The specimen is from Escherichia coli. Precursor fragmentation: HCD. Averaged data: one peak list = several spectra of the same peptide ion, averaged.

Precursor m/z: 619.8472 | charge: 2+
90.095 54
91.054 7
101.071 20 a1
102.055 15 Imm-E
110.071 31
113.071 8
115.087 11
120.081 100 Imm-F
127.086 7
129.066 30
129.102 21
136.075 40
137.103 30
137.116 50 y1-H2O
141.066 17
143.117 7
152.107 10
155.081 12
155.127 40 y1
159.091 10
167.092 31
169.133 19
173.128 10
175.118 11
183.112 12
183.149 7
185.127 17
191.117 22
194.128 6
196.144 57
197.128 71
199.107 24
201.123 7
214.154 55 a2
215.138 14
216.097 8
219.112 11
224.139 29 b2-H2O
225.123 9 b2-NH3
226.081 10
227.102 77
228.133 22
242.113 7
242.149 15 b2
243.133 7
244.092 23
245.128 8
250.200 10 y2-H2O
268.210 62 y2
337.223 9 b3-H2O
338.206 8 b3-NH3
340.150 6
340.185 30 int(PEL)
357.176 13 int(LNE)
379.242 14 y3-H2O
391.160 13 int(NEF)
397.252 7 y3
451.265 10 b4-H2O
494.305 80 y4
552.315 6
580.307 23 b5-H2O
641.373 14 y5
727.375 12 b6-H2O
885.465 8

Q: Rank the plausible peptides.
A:
- QLLNEFPELK[+8.0142] [very strong, 99%]

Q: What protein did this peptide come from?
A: Fe/S biogenesis protein NfuA (nfuA, P63020), residues 166 to 175.